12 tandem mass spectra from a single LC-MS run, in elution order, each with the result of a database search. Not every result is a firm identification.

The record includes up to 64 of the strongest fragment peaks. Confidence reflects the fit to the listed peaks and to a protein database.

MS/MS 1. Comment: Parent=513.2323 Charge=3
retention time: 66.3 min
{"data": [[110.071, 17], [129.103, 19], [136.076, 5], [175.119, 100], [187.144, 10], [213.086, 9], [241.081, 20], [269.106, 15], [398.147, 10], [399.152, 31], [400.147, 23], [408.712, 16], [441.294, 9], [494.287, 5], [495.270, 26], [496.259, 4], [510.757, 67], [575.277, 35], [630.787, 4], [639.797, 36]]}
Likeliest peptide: EEEEGFVRC[Carbamidomethyl]PER via the M+1 peak
Probability: 0.90
Modifications: carbamidomethylation on C9
Share of listed intensity explained: 60%
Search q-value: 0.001
Organism: Pseudomonas putida
Annotation: y1 (175.12) | b2-18 (241.08) | y6^2+ (408.71) | y8^2+ (510.76) | y9^2+ (575.28) | y10-18^2+ (630.79) | y10^2+ (639.80)

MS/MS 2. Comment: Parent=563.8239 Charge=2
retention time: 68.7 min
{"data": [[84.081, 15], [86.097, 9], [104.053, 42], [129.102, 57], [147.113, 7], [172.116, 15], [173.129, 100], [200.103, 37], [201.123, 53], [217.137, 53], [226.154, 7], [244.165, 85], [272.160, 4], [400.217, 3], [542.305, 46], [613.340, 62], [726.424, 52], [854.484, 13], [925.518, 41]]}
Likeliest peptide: TVAQIAPNGVR via the M+1 peak
Probability: 0.99
Modifications: none
Share of listed intensity explained: 72%
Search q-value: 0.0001
Organism: Pseudomonas putida
Annotation: immonium L/I (86.10) | a2 (173.13) | int(AQ) (200.10) | b2 (201.12) | a3 (244.17) | b3 (272.16) | b4 (400.22) | y5 (542.31) | y6 (613.34) | y7 (726.42) | y8 (854.48) | y9 (925.52)

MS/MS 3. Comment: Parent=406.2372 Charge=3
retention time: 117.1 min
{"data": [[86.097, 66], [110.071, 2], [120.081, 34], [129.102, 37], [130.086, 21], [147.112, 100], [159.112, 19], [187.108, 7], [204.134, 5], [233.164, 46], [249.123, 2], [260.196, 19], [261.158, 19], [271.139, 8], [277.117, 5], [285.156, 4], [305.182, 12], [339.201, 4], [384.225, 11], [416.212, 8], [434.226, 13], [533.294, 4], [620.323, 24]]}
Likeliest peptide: LNGVLVSVETGK via the M+1 peak
Probability: 0.99
Modifications: none
Share of listed intensity explained: 68%
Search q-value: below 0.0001
Organism: Pseudomonas putida
Annotation: immonium L/I (86.10) | y1-18 (129.10) | y1-17 (130.09) | y1 (147.11) | y2-17 (187.11) | y2 (204.13) | int(NGV) (271.14) | b3 (285.16) | y3 (305.18) | b4 (384.23) | y4-18 (416.21) | y4 (434.23) | y5 (533.29) | y6 (620.32)

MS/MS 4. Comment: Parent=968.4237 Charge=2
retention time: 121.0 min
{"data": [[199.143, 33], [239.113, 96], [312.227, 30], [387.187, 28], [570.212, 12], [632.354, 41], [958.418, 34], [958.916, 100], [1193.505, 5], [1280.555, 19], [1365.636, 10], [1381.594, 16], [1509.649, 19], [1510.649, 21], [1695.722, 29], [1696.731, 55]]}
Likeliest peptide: HTSEDEC[Carbamidomethyl]SGLADAALMAR via the M+2 peak
Probability: 0.60
Other possibilities: another sequence or form (0.40)
Annotation: b2 (239.11) | b5 (570.21) | y6 (632.35) | precursor-18^2+ (958.42) | precursor-17^2+ (958.92) | y16 (1695.72) | y16 isotope (1696.73)

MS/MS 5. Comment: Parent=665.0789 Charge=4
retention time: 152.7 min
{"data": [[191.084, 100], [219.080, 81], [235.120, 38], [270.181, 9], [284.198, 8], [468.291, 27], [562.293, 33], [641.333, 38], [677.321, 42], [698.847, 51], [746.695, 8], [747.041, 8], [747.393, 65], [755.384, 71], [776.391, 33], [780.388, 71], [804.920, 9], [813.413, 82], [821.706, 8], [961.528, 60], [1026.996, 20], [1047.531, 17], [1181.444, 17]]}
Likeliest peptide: SMVTGKDEEAVLNEVERGEDHALK via the M+1 peak
Probability: 0.70
Other possibilities: AM[Oxidation]VTGKDEEAVLNEVERGEDHALK via the M+1 peak (0.20)
More than one peptide fits the precursor and some of the fragments.
Annotation under the best match: a2 (191.08) | b2 (219.08) | int(AVL) (284.20) | y4 (468.29) | y12^2+ (698.85) | y20^3+ (746.70) | y13^2+ (755.38) | y21^3+ (780.39) | y14^2+ (804.92) | y22^3+ (813.41) | y18^2+ (1027.00)

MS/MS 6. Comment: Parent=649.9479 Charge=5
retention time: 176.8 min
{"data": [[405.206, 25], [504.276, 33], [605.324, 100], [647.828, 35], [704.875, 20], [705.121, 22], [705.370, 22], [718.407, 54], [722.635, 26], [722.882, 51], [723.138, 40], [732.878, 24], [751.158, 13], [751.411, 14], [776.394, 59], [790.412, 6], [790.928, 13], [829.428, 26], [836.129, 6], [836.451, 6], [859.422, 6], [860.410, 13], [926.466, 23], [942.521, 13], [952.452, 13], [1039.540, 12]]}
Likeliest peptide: YQRPAVNLPKPWELSGLGQLHEAAQVADR via the M+2 peak
Probability: 0.90
Modifications: none
Share of listed intensity explained: 27%
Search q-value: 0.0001
Organism: Pseudomonas putida
Annotation: y12^2+ (647.83) | y14^2+ (732.88) | int(PKPWEL) (751.41) | y15^2+ (776.39) | b13^2+ (790.41) | b7 (829.43) | y8 (859.42) | b8 (942.52)

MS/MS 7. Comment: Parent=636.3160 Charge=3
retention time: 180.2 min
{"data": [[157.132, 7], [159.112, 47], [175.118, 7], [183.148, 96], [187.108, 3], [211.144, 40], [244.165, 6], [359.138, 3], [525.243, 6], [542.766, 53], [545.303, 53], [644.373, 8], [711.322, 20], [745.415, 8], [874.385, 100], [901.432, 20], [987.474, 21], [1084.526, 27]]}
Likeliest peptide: STGDGRDLVMETVGAIER via the M+1 peak
Probability: 0.90
Modifications: none
Share of listed intensity explained: 18%
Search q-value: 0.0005
Organism: Pseudomonas putida
Annotation: y1 (175.12) | y5 (545.30) | y6 (644.37) | y7 (745.42) | b9 (901.43)

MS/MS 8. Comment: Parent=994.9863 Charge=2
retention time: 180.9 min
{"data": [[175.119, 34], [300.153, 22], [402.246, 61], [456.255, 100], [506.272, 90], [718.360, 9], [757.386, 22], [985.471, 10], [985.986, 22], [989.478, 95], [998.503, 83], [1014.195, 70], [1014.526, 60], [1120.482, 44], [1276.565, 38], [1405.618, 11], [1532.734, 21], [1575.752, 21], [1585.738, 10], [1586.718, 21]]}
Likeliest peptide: EGLLGLEGVADSEPDPYAR via the M+1 peak
Probability: 0.90
Modifications: none
Share of listed intensity explained: 36%
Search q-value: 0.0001
Organism: Pseudomonas putida
Annotation: y1 (175.12) | b3 (300.15) | y4 (506.27) | y6 (718.36) | precursor-18^2+ (985.47) | precursor-17^2+ (985.99) | y10 (1120.48) | y12 (1276.57) | y13 (1405.62) | y15 (1575.75)

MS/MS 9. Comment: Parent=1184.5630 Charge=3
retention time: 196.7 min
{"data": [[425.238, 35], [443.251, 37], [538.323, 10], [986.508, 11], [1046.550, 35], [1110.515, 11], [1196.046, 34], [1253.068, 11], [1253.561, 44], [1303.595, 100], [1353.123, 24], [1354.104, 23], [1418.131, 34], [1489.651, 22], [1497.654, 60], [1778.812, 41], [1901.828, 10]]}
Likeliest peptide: VIETLC[Carbamidomethyl]EVTNGDAFVTSDVGQHQMFAAQYYR via the M+2 peak
Probability: 0.60
Other possibilities: another sequence or form (0.40)
Annotation: b4-18 (425.24) | b4 (443.25) | b5-18 (538.32) | y21^2+ (1196.05) | y22^2+ (1253.07) | y22^2+ isotope (1253.56) | y23^2+ (1303.60) | y24^2+ (1353.12) | y26^2+ (1497.65)

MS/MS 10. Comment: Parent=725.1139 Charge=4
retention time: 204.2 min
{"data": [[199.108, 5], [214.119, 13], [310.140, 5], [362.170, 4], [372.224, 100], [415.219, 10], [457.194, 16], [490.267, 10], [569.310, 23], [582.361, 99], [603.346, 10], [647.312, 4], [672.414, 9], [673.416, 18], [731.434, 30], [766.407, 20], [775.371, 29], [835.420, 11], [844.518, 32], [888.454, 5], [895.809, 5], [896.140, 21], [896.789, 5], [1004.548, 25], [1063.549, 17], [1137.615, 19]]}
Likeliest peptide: LSDVLSGYIDPDDN[Deamidated]IAAPTEEVPIPGAK
Probability: 0.30
Other possibilities: LSDVLSGYIDPDDNIAAPTEEVPIPGAK via the M+1 peak (0.25); another sequence or form (0.45)
The 1 Da shift has two readings: isotope or deamidation.
Annotation under the best match: int(PT) (199.11) | y4 (372.22) | b4 (415.22) | int(PTEE) (457.19) | y11^2+ (569.31) | y6 (582.36) | b8 (835.42) | y11 (1137.62)

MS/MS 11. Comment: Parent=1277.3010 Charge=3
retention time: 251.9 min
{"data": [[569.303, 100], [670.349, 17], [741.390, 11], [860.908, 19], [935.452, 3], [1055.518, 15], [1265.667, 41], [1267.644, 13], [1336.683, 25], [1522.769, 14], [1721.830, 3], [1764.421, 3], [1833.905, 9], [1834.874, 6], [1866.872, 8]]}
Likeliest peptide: DVVGHVQEATVADVDNAIQC[Carbamidomethyl]ALNAAPIWQATPPAER via the M+3 peak
Probability: 0.70
Other possibilities: DVVGHVQEATVADVDNAIQC[Carbamidomethyl]ALN[Deamidated]AAPIWQATPPAER via the M+2 peak (0.15)
The 1 Da shift has two readings: isotope or deamidation.
Organism: Pseudomonas putida
Annotation under the best match: y5 (569.30) | y6 (670.35) | y7 (741.39) | b17^2+ (860.91) | b9 (935.45) | y9 (1055.52) | y11 (1265.67) | y12 (1336.68) | b18 (1833.91)

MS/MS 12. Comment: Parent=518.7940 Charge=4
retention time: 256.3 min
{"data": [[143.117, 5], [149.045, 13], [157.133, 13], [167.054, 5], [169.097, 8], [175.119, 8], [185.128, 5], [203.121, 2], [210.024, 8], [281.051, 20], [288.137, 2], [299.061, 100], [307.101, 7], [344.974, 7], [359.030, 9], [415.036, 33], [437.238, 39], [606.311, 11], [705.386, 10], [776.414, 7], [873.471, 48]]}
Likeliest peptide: ALVTTAAGLMVGIPAVFFHR via the M+1 peak
Probability: 0.90
Modifications: none
Share of listed intensity explained: 40%
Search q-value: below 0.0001
Organism: Pseudomonas putida
Annotation: a2 (157.13) | y1 (175.12) | b2 (185.13) | int(MVG) (288.14) | y7^2+ (437.24) | y4 (606.31) | y5 (705.39) | y6 (776.41) | y7 (873.47)

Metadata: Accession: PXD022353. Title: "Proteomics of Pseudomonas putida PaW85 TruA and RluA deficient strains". The sample was taken from Pseudomonas putida KT2440. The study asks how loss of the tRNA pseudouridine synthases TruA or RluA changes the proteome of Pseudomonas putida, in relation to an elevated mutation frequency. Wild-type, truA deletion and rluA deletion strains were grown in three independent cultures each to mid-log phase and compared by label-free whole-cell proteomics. Sample details: strain: PaW85 (KT2440 isogenic); material: whole cells; genotype: wild type; medium: M9 glucose + casamino acids; time: mid-log phase. Proteins were proteolysed with trypsin. Measurements were performed with LTQ Orbitrap XL as the instrument.